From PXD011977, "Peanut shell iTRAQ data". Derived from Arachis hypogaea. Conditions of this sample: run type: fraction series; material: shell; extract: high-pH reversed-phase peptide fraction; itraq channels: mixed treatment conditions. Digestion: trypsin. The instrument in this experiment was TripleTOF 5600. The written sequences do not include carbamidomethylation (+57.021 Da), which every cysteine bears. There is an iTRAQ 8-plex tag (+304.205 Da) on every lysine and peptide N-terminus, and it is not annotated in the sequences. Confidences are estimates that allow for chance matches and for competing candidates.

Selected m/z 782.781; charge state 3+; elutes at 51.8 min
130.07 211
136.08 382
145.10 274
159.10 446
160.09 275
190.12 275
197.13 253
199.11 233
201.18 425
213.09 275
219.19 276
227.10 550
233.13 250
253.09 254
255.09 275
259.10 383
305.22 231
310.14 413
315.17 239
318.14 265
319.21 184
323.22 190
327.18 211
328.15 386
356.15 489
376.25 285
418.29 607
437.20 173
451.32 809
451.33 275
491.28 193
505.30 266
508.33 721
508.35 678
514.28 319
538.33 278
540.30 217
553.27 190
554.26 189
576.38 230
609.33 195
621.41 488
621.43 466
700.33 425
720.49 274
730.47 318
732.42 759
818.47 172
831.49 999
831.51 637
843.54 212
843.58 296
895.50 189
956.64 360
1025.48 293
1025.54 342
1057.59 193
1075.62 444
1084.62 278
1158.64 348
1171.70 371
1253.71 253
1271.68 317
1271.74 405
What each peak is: 451.32 y1; 831.51 b4; 418.29 b1; 356.15 internal PEE; 621.43 y3; 1075.62 y7; 1271.74 b8; 328.15 internal PET; 1171.70 y8-NH3; 1158.64 b7; 538.33 y7(2+); 720.49 y4; 1253.71 b8-H2O; 576.38 a2; 1057.59 b6
Call: LWQVPETLPEEVLGK (prob. 99%)
Modifications: only the fixed ones
Chemical formula: C95[13C]14H176N24[15N]2O30
Matched intensity: 28%
Source protein: NAD(P)H dehydrogenase (quinone) (Ahy_A02g005799, A0A445DRP4)
Taxon: Arachis hypogaea
Precursor neutral mass: 2345.321 Da
Stretches of unproven order: W2-V4, P5-E6, P9-E11, L13-G14